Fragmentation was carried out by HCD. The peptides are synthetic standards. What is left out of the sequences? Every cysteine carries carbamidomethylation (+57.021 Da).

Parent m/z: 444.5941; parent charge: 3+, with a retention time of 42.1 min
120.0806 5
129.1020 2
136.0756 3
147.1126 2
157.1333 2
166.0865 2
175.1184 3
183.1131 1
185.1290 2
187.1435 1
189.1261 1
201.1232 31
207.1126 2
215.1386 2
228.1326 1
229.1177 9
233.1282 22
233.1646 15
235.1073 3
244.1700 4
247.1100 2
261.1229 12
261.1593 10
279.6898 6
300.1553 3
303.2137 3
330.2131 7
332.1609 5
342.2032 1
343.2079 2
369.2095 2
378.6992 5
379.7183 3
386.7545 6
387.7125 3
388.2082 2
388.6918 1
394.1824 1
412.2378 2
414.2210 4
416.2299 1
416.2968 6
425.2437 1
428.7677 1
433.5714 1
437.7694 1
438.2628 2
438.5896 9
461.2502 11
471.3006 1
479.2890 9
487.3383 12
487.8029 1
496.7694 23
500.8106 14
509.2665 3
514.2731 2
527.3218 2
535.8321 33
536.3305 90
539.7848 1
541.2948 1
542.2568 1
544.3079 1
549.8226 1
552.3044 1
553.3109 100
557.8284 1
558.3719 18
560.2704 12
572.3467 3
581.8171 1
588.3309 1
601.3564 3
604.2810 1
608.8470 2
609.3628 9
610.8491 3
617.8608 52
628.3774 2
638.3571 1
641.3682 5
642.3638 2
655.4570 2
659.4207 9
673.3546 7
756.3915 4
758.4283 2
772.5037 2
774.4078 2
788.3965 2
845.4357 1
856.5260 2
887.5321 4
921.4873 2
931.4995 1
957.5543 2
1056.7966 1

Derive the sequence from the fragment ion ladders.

Precursor (3+) at m/z 444.5941: neutral mass 1330.760 Da.

Stepping through the y ions from the C-terminus, beginning from water plus a proton (19.018):
y1 175.1184: +156.1006 = R
y2 303.2137: +128.0953 = K
y3 416.2968: +113.0831 = L/I
y4 487.3383: +71.0415 = A
y5 558.3719: +71.0336 = A
y6 659.4207: +101.0488 = T
y7 772.5037: +113.0830 = L/I
y8 887.5321: +115.0284 = D
From: last y ion; to: whole peptide (MH+); difference: 444.24 = a stretch of undetermined residues

From the N-terminus, the b series, with one proton (1.007) as its origin:
b2 261.1229: +260.1156 = a gap that may be L/I + M(+15.99), or P + Y (this step gives no order)
b3 332.1609: +71.0380 = A
b5 560.2704: +228.1095 = a gap that may be D + L/I, or E + V, or M + P (this step gives no order)
b6 673.3546: +113.0842 = L/I
b7 774.4078: +101.0532 = T
b8 845.4357: +71.0279 = A

Joining the ladders at b 332.1609 and y 887.5321: 113.08 = L/I

These singly charged ions give only part of the sequence: [gap 260.1156]ALDLTAALKR. L is written for L/I.

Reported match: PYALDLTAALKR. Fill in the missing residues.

260.1156 Da is PY, whose residues add up to 260.116.
Peptide mass: 1330.761 Da (calculated).

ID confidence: very strong
Fragment matches: 175.1184 y1 | 303.2137 y2 | 416.2968 y3 | 487.3383 y4 | 244.1700 y4++ | 558.3719 y5 | 279.6898 y5++ | 659.4207 y6 | 330.2131 y6++ | 772.5037 y7 | 386.7545 y7++ | 887.5321 y8 | 500.8106 y9++ | 536.3305 y10++ | 617.8608 y11++ | 261.1229 b2 | 332.1609 b3 | 560.2704 b5 | 673.3546 b6 | 774.4078 b7 | 845.4357 b8 | 527.3218 y10-H2O++ | 542.2568 b5-H2O | 756.3915 b7-H2O | 233.1282 a2 | 438.5896 parent-H2O+++ | 157.1333 int. AL-CO | 185.1290 int. AL | 187.1435 int. LT-CO | 201.1232 int. LD-CO | 207.1126 int. YA-CO | 215.1386 int. LT | 229.1177 int. LD | 235.1073 int. YA | 300.1553 int. ALD | 342.2032 int. LDL | 136.0756 Imm-Y